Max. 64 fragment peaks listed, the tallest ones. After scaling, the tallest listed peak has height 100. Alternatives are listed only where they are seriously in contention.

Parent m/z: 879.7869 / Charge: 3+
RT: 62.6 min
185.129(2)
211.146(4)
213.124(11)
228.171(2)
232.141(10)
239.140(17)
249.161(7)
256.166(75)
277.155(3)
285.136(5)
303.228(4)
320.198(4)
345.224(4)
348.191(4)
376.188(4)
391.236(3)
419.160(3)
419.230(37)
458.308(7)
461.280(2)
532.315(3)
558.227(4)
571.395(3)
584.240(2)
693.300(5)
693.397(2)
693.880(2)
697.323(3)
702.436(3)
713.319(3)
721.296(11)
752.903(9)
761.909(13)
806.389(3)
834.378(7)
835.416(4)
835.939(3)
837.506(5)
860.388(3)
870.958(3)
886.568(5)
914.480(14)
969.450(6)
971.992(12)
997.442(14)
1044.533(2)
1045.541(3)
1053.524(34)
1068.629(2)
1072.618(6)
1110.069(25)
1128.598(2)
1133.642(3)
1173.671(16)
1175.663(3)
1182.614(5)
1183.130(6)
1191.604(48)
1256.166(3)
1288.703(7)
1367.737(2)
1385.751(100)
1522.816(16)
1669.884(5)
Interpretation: AK(prop)YIYDSAFHPDTGEK(prop)MILIGR
Confidence: 0.90
Runners-up: -
Modified residues: propionylation on K2 and propionylation on K16
Elemental formula: C121H185N29O35S
Explained intensity: 79%
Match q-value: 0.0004
Species: Homo sapiens
Observed mass: 2636.339 Da
Residues whose order the peaks leave open: A1-K2, G14-E15, G21-R22
Annotated peaks: 1385.751 = y12, 256.166 = b2, 1191.604 = y20^2, 419.230 = b3, 1053.524 = y18^2, 1110.069 = y19^2, 239.140 = b2-NH3, 1173.671 = y10, 1522.816 = y13, 914.480 = y16^2, 761.909 = y13^2, 971.992 = y17^2, 232.141 = y2, 752.903 = y13-H2O^2, 1288.703 = y11, 458.308 = y4, 249.161 = YI-CO internal, 1072.618 = y9, 1669.884 = y14, 886.568 = y7, 285.136 = FH internal, 345.224 = y3, 348.191 = b5^2, 391.236 = a3, 870.958 = y15^2, 571.395 = y5, 277.155 = YI internal, 532.315 = b4, 702.436 = y6, 228.171 = a2, 1367.737 = y12-H2O, 1044.533 = y18-H2O^2, 461.280 = K(prop)YI internal

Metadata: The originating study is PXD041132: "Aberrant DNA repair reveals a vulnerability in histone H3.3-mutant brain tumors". Sampled organism(s): Homo sapiens. The study asks how pediatric glioma histone H3.3 mutations (K27M, G34R, G34V) affect histone modifications alongside aberrant DNA repair. U2OS cells expressing SNAP-tagged wild-type or mutant H3.3 were extracted, and histone bands were profiled for post-translational modifications by label-free LC-MS/MS, with solvent blanks included. Experimental condition: strain: U2OS; material: cells (histone gel bands from total extract). Enzyme: trypsin. Fragment spectra were generated by HCD and measured on Q Exactive HF.